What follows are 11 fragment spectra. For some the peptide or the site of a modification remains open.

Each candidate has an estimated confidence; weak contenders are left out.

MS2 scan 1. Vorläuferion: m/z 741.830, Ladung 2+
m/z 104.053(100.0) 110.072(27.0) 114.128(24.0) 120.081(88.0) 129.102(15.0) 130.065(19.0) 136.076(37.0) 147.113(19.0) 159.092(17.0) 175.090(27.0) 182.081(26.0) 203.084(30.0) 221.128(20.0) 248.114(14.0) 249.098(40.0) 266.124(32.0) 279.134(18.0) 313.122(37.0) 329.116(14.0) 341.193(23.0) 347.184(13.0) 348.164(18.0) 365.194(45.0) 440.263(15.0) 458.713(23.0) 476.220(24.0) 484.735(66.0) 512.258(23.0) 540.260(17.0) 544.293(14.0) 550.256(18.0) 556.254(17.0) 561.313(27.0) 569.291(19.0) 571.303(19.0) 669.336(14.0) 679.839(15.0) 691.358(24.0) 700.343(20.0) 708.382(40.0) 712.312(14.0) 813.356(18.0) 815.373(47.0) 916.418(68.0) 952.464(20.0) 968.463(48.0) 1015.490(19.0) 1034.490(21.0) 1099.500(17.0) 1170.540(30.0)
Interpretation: AM[Oxidation]THVINQGMAMY, 90% / AMTH[Oxidation]VINQGMAMY, 5%
Localization is not certain.
Modified residues: oxidation on M2
Bond coverage: 6 of 12
Ion assignments (first sequence):
m/z 104.053(100.0) [M immonium] 110.072(27.0) [H immonium] 114.128(24.0) [?] 120.081(88.0) [?] 129.102(15.0) [?] 130.065(19.0) [?] 136.076(37.0) [Y immonium] 147.113(19.0) [?] 159.092(17.0) [?] 175.090(27.0) [?] 182.081(26.0) [y1] 203.084(30.0) [?] 221.128(20.0) [?] 248.114(14.0) [?] 249.098(40.0) [?] 266.124(32.0) [?] 279.134(18.0) [?] 313.122(37.0) [y2] 329.116(14.0) [?] 341.193(23.0) [?] 347.184(13.0) [?] 348.164(18.0) [?] 365.194(45.0) [?] 440.263(15.0) [?] 458.713(23.0) [?] 476.220(24.0) [b9-NH3²⁺] 484.735(66.0) [b9²⁺] 512.258(23.0) [?] 540.260(17.0) [?] 544.293(14.0) [?] 550.256(18.0) [b10²⁺] 556.254(17.0) [b5] 561.313(27.0) [?] 569.291(19.0) [?] 571.303(19.0) [?] 669.336(14.0) [b6] 679.839(15.0) [?] 691.358(24.0) [?] 700.343(20.0) [?] 708.382(40.0) [?] 712.312(14.0) [?] 813.356(18.0) [?] 815.373(47.0) [?] 916.418(68.0) [?] 952.464(20.0) [?] 968.463(48.0) [b9] 1015.490(19.0) [?] 1034.490(21.0) [?] 1099.500(17.0) [b10] 1170.540(30.0) [b11]

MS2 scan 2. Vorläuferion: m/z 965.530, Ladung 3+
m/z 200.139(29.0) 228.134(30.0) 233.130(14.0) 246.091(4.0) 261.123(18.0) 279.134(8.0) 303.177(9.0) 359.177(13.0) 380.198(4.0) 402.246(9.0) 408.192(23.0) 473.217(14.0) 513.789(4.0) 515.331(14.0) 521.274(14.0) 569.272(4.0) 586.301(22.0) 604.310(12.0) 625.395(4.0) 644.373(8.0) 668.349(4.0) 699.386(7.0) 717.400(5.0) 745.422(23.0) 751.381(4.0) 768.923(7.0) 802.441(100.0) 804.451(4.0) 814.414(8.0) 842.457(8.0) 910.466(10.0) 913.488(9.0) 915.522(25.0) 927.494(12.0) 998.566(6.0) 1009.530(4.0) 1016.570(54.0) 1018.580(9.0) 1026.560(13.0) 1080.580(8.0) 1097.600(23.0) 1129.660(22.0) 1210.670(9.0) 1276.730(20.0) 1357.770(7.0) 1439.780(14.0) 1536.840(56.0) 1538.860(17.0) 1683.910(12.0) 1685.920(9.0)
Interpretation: NIMNIIDLVAIFPYFITLGTELVQR selected as M+1, 90%
Modified residues: none
Bond coverage: 22 of 24
Protein match: Potassium voltage-gated channel subfamily A member 6 (Kcna6, Q61923)
Organism: Mus musculus
Ion assignments:
m/z 200.139(29.0) [a2] 228.134(30.0) [b2] 233.130(14.0) [internal-PY-CO] 246.091(4.0) [internal-MN] 261.123(18.0) [internal-PY] 279.134(8.0) [?] 303.177(9.0) [y2] 359.177(13.0) [b3] 380.198(4.0) [?] 402.246(9.0) [y3] 408.192(23.0) [internal-FPY] 473.217(14.0) [b4] 513.789(4.0) [?] 515.331(14.0) [y4] 521.274(14.0) [internal-IFPY] 569.272(4.0) [b5-NH3] 586.301(22.0) [b5] 604.310(12.0) [?] 625.395(4.0) [?] 644.373(8.0) [y5] 668.349(4.0) [?] 699.386(7.0) [b6] 717.400(5.0) [?] 745.422(23.0) [y6] 751.381(4.0) [?] 768.923(7.0) [y13²⁺] 802.441(100.0) [y7] 804.451(4.0) [?] 814.414(8.0) [b7] 842.457(8.0) [y14²⁺] 910.466(10.0) [b8-NH3] 913.488(9.0) [?] 915.522(25.0) [y8] 927.494(12.0) [b8] 998.566(6.0) [y9-H2O] 1009.530(4.0) [b9-NH3] 1016.570(54.0) [y9] 1018.580(9.0) [?] 1026.560(13.0) [b9] 1080.580(8.0) [b10-NH3] 1097.600(23.0) [b10] 1129.660(22.0) [y10] 1210.670(9.0) [?] 1276.730(20.0) [y11] 1357.770(7.0) [?] 1439.780(14.0) [y12] 1536.840(56.0) [y13] 1538.860(17.0) [?] 1683.910(12.0) [y14] 1685.920(9.0) [?]

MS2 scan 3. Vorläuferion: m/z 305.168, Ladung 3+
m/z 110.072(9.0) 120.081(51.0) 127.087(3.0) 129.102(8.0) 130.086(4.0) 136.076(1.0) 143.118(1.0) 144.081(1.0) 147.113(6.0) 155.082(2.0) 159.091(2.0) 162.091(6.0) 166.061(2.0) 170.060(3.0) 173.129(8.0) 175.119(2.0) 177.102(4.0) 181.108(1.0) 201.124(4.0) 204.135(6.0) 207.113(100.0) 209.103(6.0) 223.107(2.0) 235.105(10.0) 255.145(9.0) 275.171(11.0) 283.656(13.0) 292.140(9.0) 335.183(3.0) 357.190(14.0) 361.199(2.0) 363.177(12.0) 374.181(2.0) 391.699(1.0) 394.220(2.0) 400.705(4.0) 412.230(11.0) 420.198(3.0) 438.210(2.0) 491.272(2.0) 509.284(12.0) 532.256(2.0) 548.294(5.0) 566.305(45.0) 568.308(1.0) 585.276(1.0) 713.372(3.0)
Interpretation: ISFGPHAGK, 99%
Modified residues: none
Bond coverage: 8 of 8
Ion assignments:
m/z 110.072(9.0) [H immonium] 120.081(51.0) [F immonium] 127.087(3.0) [internal-GP-CO] 129.102(8.0) [y1-H2O] 130.086(4.0) [y1-NH3] 136.076(1.0) [?] 143.118(1.0) [?] 144.081(1.0) [?] 147.113(6.0) [y1] 155.082(2.0) [internal-GP] 159.091(2.0) [?] 162.091(6.0) [?] 166.061(2.0) [?] 170.060(3.0) [?] 173.129(8.0) [a2] 175.119(2.0) [?] 177.102(4.0) [?] 181.108(1.0) [internal-HA-CO] 201.124(4.0) [b2] 204.135(6.0) [y2] 207.113(100.0) [?] 209.103(6.0) [internal-HA] 223.107(2.0) [?] 235.105(10.0) [?] 255.145(9.0) [y5²⁺] 275.171(11.0) [y3] 283.656(13.0) [y6²⁺] 292.140(9.0) [internal-GPH] 335.183(3.0) [?] 357.190(14.0) [y7²⁺] 361.199(2.0) [?] 363.177(12.0) [internal-GPHA] 374.181(2.0) [?] 391.699(1.0) [y8-H2O²⁺] 394.220(2.0) [y4-H2O] 400.705(4.0) [y8²⁺] 412.230(11.0) [y4] 420.198(3.0) [?] 438.210(2.0) [?] 491.272(2.0) [?] 509.284(12.0) [y5] 532.256(2.0) [?] 548.294(5.0) [?] 566.305(45.0) [y6] 568.308(1.0) [?] 585.276(1.0) [?] 713.372(3.0) [y7]

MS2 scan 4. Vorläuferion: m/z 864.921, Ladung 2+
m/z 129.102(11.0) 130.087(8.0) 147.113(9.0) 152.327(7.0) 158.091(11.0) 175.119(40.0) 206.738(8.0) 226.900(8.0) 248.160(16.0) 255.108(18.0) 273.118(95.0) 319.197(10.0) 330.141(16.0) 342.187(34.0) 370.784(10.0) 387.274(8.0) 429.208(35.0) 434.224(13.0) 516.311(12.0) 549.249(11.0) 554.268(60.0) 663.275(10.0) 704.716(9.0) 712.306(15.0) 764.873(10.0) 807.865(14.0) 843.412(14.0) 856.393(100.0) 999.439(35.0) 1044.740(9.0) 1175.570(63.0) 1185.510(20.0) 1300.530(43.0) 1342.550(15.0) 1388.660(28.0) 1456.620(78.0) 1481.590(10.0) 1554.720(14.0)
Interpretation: ANRPDSNTPMEEIVR, 90%
Modified residues: none
Bond coverage: 6 of 14
Protein match: Voltage-gated potassium channel subunit beta-1 (Kcnab1, P63143)
Organism: Mus musculus
Ion assignments:
m/z 129.102(11.0) [?] 130.087(8.0) [?] 147.113(9.0) [?] 152.327(7.0) [?] 158.091(11.0) [a2] 175.119(40.0) [y1] 206.738(8.0) [?] 226.900(8.0) [?] 248.160(16.0) [?] 255.108(18.0) [?] 273.118(95.0) [?] 319.197(10.0) [?] 330.141(16.0) [?] 342.187(34.0) [b3] 370.784(10.0) [?] 387.274(8.0) [y3] 429.208(35.0) [?] 434.224(13.0) [?] 516.311(12.0) [y4] 549.249(11.0) [?] 554.268(60.0) [b5] 663.275(10.0) [b12-NH3²⁺] 704.716(9.0) [?] 712.306(15.0) [?] 764.873(10.0) [?] 807.865(14.0) [?] 843.412(14.0) [?] 856.393(100.0) [b8] 999.439(35.0) [?] 1044.740(9.0) [?] 1175.570(63.0) [y10] 1185.510(20.0) [?] 1300.530(43.0) [?] 1342.550(15.0) [b12] 1388.660(28.0) [?] 1456.620(78.0) [?] 1481.590(10.0) [?] 1554.720(14.0) [b14]

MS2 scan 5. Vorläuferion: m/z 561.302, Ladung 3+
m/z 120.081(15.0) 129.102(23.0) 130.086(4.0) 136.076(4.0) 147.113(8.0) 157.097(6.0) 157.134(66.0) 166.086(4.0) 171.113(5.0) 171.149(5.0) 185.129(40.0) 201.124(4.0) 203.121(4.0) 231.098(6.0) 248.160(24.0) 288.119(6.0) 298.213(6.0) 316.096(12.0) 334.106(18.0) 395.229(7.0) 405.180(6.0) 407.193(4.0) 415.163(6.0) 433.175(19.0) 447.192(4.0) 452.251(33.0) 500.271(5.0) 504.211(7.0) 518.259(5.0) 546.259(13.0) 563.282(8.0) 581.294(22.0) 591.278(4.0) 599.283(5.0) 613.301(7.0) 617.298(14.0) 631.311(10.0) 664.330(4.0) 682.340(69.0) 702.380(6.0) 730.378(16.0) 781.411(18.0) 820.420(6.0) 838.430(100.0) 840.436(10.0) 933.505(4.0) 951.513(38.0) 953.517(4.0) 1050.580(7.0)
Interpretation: AIEVSMVVRAYDSLK selected as M+1, 55%
Ion assignments:
m/z 120.081(15.0) [?] 129.102(23.0) [y1-H2O] 130.086(4.0) [y1-NH3] 136.076(4.0) [Y immonium] 147.113(8.0) [y1] 157.097(6.0) [?] 157.134(66.0) [a2] 166.086(4.0) [?] 171.113(5.0) [?] 171.149(5.0) [?] 185.129(40.0) [b2] 201.124(4.0) [?] 203.121(4.0) [?] 231.098(6.0) [?] 248.160(24.0) [?] 288.119(6.0) [?] 298.213(6.0) [?] 316.096(12.0) [?] 334.106(18.0) [?] 395.229(7.0) [b4-H2O] 405.180(6.0) [?] 407.193(4.0) [?] 415.163(6.0) [?] 433.175(19.0) [?] 447.192(4.0) [internal-EVSM] 452.251(33.0) [?] 500.271(5.0) [b5] 504.211(7.0) [?] 518.259(5.0) [?] 546.259(13.0) [?] 563.282(8.0) [?] 581.294(22.0) [?] 591.278(4.0) [?] 599.283(5.0) [?] 613.301(7.0) [b6-H2O] 617.298(14.0) [?] 631.311(10.0) [b6] 664.330(4.0) [?] 682.340(69.0) [?] 702.380(6.0) [a7] 730.378(16.0) [b7] 781.411(18.0) [?] 820.420(6.0) [?] 838.430(100.0) [?] 840.436(10.0) [?] 933.505(4.0) [y8-H2O] 951.513(38.0) [y8] 953.517(4.0) [?] 1050.580(7.0) [y9]

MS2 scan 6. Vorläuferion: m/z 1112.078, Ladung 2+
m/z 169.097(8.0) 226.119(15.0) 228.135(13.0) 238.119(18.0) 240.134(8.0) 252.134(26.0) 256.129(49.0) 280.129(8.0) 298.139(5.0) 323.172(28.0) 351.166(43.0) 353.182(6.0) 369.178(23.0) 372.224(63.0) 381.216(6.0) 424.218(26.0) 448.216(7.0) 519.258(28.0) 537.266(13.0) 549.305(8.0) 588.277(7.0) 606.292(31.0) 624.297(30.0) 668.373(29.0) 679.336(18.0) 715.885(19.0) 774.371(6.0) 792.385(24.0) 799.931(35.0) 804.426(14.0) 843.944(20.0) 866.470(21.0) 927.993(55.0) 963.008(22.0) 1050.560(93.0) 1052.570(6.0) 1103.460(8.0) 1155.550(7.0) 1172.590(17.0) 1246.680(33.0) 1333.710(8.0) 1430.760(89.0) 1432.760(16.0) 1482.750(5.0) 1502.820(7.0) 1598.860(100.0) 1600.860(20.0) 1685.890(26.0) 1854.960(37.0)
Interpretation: EPAAPASPAPSPVPSPTPAQPQK selected as M+1, 99%
Modified residues: none
Bond coverage: 11 of 22
Protein match: MAP7 domain-containing protein 1 (Map7d1, A2AJI0)
Organism: Mus musculus
Ion assignments:
m/z 169.097(8.0) [internal-PA] 226.119(15.0) [internal-QP] 228.135(13.0) [?] 238.119(18.0) [internal-PAS-H2O] 240.134(8.0) [internal-PAA] 252.134(26.0) [?] 256.129(49.0) [internal-PAS] 280.129(8.0) [b3-H2O] 298.139(5.0) [b3] 323.172(28.0) [?] 351.166(43.0) [b4-H2O] 353.182(6.0) [internal-PASP] 369.178(23.0) [b4] 372.224(63.0) [y3] 381.216(6.0) [internal-PSPV] 424.218(26.0) [internal-PASPA] 448.216(7.0) [b5-H2O] 519.258(28.0) [b6-H2O] 537.266(13.0) [b6] 549.305(8.0) [internal-PAPSPV] 588.277(7.0) [?] 606.292(31.0) [b7-H2O] 624.297(30.0) [b7] 668.373(29.0) [y6] 679.336(18.0) [?] 715.885(19.0) [y14²⁺] 774.371(6.0) [b9-H2O] 792.385(24.0) [b9] 799.931(35.0) [y16²⁺] 804.426(14.0) [?] 843.944(20.0) [?] 866.470(21.0) [y8] 927.993(55.0) [?] 963.008(22.0) [y20²⁺] 1050.560(93.0) [y10] 1052.570(6.0) [?] 1103.460(8.0) [?] 1155.550(7.0) [?] 1172.590(17.0) [b13] 1246.680(33.0) [y12] 1333.710(8.0) [y13] 1430.760(89.0) [y14] 1432.760(16.0) [?] 1482.750(5.0) [?] 1502.820(7.0) [?] 1598.860(100.0) [y16] 1600.860(20.0) [?] 1685.890(26.0) [y17] 1854.960(37.0) [?]

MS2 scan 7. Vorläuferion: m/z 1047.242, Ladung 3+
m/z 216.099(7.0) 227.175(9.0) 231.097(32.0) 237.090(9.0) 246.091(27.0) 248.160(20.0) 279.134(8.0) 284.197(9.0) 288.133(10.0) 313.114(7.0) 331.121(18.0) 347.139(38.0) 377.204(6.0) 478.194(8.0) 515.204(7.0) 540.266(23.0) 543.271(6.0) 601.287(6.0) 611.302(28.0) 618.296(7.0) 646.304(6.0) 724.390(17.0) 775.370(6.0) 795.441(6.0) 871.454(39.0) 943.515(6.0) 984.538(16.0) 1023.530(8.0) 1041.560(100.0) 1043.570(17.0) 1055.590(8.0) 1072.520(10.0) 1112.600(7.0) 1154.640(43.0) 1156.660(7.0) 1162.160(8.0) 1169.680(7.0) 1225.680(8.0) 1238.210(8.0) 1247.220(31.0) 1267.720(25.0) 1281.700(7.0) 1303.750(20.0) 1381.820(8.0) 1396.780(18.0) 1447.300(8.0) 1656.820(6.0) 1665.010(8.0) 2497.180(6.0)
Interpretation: MNTWLGIFYGYKGLLLLLGIFLAYETK selected as M+2, 99%
Modified residues: none
Bond coverage: 13 of 26
Protein match: Gamma-aminobutyric acid type B receptor subunit 1 (Gabbr1, Q9WV18)
Organism: Mus musculus
Ion assignments:
m/z 216.099(7.0) [internal-NT] 227.175(9.0) [internal-LL] 231.097(32.0) [internal-ET] 237.090(9.0) [?] 246.091(27.0) [b2] 248.160(20.0) [y2] 279.134(8.0) [?] 284.197(9.0) [internal-LGI] 288.133(10.0) [internal-TW] 313.114(7.0) [?] 331.121(18.0) [?] 347.139(38.0) [b3] 377.204(6.0) [y3] 478.194(8.0) [?] 515.204(7.0) [b4-H2O] 540.266(23.0) [y4] 543.271(6.0) [?] 601.287(6.0) [?] 611.302(28.0) [y5] 618.296(7.0) [?] 646.304(6.0) [b5] 724.390(17.0) [y6] 775.370(6.0) [?] 795.441(6.0) [?] 871.454(39.0) [y7] 943.515(6.0) [?] 984.538(16.0) [y8] 1023.530(8.0) [?] 1041.560(100.0) [y9] 1043.570(17.0) [?] 1055.590(8.0) [?] 1072.520(10.0) [?] 1112.600(7.0) [?] 1154.640(43.0) [y10] 1156.660(7.0) [?] 1162.160(8.0) [?] 1169.680(7.0) [?] 1225.680(8.0) [?] 1238.210(8.0) [y22-NH3²⁺] 1247.220(31.0) [?] 1267.720(25.0) [y11] 1281.700(7.0) [?] 1303.750(20.0) [?] 1381.820(8.0) [?] 1396.780(18.0) [?] 1447.300(8.0) [?] 1656.820(6.0) [?] 1665.010(8.0) [?] 2497.180(6.0) [?]

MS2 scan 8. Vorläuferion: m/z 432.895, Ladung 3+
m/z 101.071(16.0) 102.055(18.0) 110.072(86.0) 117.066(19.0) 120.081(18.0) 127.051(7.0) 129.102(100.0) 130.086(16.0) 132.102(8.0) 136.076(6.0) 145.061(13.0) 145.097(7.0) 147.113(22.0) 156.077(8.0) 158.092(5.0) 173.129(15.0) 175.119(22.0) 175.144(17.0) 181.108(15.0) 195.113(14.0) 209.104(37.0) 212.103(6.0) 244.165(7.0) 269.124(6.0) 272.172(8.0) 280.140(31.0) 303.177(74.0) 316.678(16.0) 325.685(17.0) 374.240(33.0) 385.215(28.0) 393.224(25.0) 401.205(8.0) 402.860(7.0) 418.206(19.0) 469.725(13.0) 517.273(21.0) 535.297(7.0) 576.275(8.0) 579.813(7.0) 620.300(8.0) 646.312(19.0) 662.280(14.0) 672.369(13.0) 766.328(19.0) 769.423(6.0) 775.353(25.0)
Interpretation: HAALKEEVDQR selected as M+1, 99%
Modified residues: none
Bond coverage: 10 of 10
Protein match: Spectrin beta chain (Sptbn4, Q8VIE5)
Organism: Mus musculus
Ion assignments:
m/z 101.071(16.0) [Q immonium] 102.055(18.0) [E immonium] 110.072(86.0) [H immonium] 117.066(19.0) [?] 120.081(18.0) [?] 127.051(7.0) [?] 129.102(100.0) [?] 130.086(16.0) [?] 132.102(8.0) [?] 136.076(6.0) [?] 145.061(13.0) [?] 145.097(7.0) [?] 147.113(22.0) [?] 156.077(8.0) [?] 158.092(5.0) [y1-NH3] 173.129(15.0) [?] 175.119(22.0) [y1] 175.144(17.0) [?] 181.108(15.0) [a2] 195.113(14.0) [?] 209.104(37.0) [b2] 212.103(6.0) [?] 244.165(7.0) [?] 269.124(6.0) [?] 272.172(8.0) [?] 280.140(31.0) [b3] 303.177(74.0) [y2] 316.678(16.0) [b6-H2O²⁺] 325.685(17.0) [b6²⁺] 374.240(33.0) [?] 385.215(28.0) [?] 393.224(25.0) [b4] 401.205(8.0) [?] 402.860(7.0) [?] 418.206(19.0) [y3] 469.725(13.0) [?] 517.273(21.0) [y4] 535.297(7.0) [?] 576.275(8.0) [?] 579.813(7.0) [y10²⁺] 620.300(8.0) [?] 646.312(19.0) [y5] 662.280(14.0) [?] 672.369(13.0) [?] 766.328(19.0) [?] 769.423(6.0) [?] 775.353(25.0) [y6]

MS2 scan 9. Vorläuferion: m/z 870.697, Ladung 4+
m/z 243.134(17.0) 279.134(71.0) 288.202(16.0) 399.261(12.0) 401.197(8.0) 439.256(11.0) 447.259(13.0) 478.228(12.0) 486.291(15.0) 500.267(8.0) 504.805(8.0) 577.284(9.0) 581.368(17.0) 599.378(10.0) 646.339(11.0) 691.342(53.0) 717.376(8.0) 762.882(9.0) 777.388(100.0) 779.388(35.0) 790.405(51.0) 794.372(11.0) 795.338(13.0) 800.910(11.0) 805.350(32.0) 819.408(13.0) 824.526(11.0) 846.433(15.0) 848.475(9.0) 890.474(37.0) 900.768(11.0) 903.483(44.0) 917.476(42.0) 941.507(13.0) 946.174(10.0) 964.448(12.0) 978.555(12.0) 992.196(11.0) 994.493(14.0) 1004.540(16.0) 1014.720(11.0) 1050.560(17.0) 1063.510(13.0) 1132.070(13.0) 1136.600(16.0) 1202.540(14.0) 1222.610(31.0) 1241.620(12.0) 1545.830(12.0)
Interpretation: LESALQQAEEFHSVVHTLLEWLAEAEQTLR selected as M+2, 80%
Ion assignments:
m/z 243.134(17.0) [b2] 279.134(71.0) [?] 288.202(16.0) [y2] 399.261(12.0) [?] 401.197(8.0) [b4] 439.256(11.0) [?] 447.259(13.0) [?] 478.228(12.0) [?] 486.291(15.0) [?] 500.267(8.0) [?] 504.805(8.0) [?] 577.284(9.0) [?] 581.368(17.0) [?] 599.378(10.0) [?] 646.339(11.0) [y5] 691.342(53.0) [?] 717.376(8.0) [y6] 762.882(9.0) [?] 777.388(100.0) [?] 779.388(35.0) [?] 790.405(51.0) [?] 794.372(11.0) [?] 795.338(13.0) [?] 800.910(11.0) [?] 805.350(32.0) [?] 819.408(13.0) [?] 824.526(11.0) [?] 846.433(15.0) [y7] 848.475(9.0) [?] 890.474(37.0) [?] 900.768(11.0) [?] 903.483(44.0) [?] 917.476(42.0) [y8] 941.507(13.0) [?] 946.174(10.0) [?] 964.448(12.0) [?] 978.555(12.0) [?] 992.196(11.0) [?] 994.493(14.0) [?] 1004.540(16.0) [y17²⁺] 1014.720(11.0) [?] 1050.560(17.0) [?] 1063.510(13.0) [?] 1132.070(13.0) [?] 1136.600(16.0) [?] 1202.540(14.0) [?] 1222.610(31.0) [?] 1241.620(12.0) [?] 1545.830(12.0) [?]

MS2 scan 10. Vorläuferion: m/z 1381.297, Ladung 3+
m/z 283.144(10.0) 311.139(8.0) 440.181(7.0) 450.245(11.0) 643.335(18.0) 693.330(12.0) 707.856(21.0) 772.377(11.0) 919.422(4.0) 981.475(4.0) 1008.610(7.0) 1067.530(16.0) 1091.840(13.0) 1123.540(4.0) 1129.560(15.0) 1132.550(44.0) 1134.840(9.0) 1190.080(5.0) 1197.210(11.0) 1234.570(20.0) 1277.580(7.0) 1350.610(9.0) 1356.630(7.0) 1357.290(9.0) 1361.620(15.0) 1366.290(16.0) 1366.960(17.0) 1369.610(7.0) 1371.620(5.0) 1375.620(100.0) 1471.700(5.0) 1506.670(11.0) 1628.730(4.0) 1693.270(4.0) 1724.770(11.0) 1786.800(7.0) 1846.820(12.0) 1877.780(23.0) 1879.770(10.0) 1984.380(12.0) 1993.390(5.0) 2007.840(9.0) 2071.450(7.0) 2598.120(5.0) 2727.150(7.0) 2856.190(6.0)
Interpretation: FYELGEEAMEMFREDEGYIKEEERPLPENEFQR selected as M+2, 90%
Modified residues: none
Bond coverage: 11 of 32
Protein match: Potassium voltage-gated channel subfamily A member 2 (Kcna2, P63141)
Organism: Mus musculus
Ion assignments:
m/z 283.144(10.0) [a2] 311.139(8.0) [b2] 440.181(7.0) [b3] 450.245(11.0) [y3] 643.335(18.0) [y10²⁺] 693.330(12.0) [y5] 707.856(21.0) [y11²⁺] 772.377(11.0) [y12²⁺] 919.422(4.0) [y7] 981.475(4.0) [?] 1008.610(7.0) [?] 1067.530(16.0) [y17²⁺] 1091.840(13.0) [?] 1123.540(4.0) [y18-NH3²⁺] 1129.560(15.0) [y9] 1132.550(44.0) [?] 1134.840(9.0) [?] 1190.080(5.0) [?] 1197.210(11.0) [?] 1234.570(20.0) [?] 1277.580(7.0) [?] 1350.610(9.0) [?] 1356.630(7.0) [?] 1357.290(9.0) [?] 1361.620(15.0) [?] 1366.290(16.0) [?] 1366.960(17.0) [?] 1369.610(7.0) [?] 1371.620(5.0) [?] 1375.620(100.0) [?] 1471.700(5.0) [?] 1506.670(11.0) [?] 1628.730(4.0) [?] 1693.270(4.0) [?] 1724.770(11.0) [?] 1786.800(7.0) [?] 1846.820(12.0) [?] 1877.780(23.0) [b15] 1879.770(10.0) [?] 1984.380(12.0) [?] 1993.390(5.0) [?] 2007.840(9.0) [?] 2071.450(7.0) [?] 2598.120(5.0) [?] 2727.150(7.0) [?] 2856.190(6.0) [?]

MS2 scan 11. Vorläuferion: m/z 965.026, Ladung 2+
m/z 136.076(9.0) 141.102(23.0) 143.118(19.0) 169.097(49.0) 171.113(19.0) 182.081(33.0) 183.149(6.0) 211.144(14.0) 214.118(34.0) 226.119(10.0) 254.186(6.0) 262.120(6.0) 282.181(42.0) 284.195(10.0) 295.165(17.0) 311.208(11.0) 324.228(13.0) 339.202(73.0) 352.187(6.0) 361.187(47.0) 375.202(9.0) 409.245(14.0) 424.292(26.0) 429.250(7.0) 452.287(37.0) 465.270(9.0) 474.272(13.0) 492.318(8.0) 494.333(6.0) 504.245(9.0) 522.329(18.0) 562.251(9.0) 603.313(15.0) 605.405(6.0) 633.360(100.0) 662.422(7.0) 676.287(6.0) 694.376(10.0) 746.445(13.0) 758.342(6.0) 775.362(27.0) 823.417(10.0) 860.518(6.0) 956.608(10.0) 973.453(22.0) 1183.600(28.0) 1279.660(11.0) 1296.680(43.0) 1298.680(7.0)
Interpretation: VNFLEGDPTPLLPALGLY, 99%
Modified residues: none
Bond coverage: 12 of 17
Protein match: Potassium voltage-gated channel subfamily B member 1 (Kcnb1, Q03717)
Organism: Mus musculus
Ion assignments:
m/z 136.076(9.0) [Y immonium] 141.102(23.0) [internal-PA-CO] 143.118(19.0) [internal-LG-CO] 169.097(49.0) [internal-PA] 171.113(19.0) [internal-LG] 182.081(33.0) [y1] 183.149(6.0) [internal-PL-CO] 211.144(14.0) [internal-PL] 214.118(34.0) [b2] 226.119(10.0) [?] 254.186(6.0) [?] 262.120(6.0) [internal-NF] 282.181(42.0) [internal-LPA] 284.195(10.0) [internal-LGL] 295.165(17.0) [y2] 311.208(11.0) [?] 324.228(13.0) [internal-PLL] 339.202(73.0) [internal-PALG] 352.187(6.0) [y3] 361.187(47.0) [b3] 375.202(9.0) [internal-NFL] 409.245(14.0) [internal-PTPL] 424.292(26.0) [?] 429.250(7.0) [?] 452.287(37.0) [internal-PALGL] 465.270(9.0) [y4] 474.272(13.0) [b4] 492.318(8.0) [internal-PLLPA] 494.333(6.0) [?] 504.245(9.0) [internal-NFLE] 522.329(18.0) [internal-PTPLL] 562.251(9.0) [?] 603.313(15.0) [b5] 605.405(6.0) [internal-PLLPAL] 633.360(100.0) [y6] 662.422(7.0) [?] 676.287(6.0) [?] 694.376(10.0) [?] 746.445(13.0) [y7] 758.342(6.0) [b7-NH3] 775.362(27.0) [b7] 823.417(10.0) [?] 860.518(6.0) [?] 956.608(10.0) [?] 973.453(22.0) [b9] 1183.600(28.0) [b11] 1279.660(11.0) [b12-NH3] 1296.680(43.0) [b12] 1298.680(7.0) [?]

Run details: Sample species: Mus musculus. Cleaved with trypsin. The mass spectrometer used for acquisition was Q Exactive.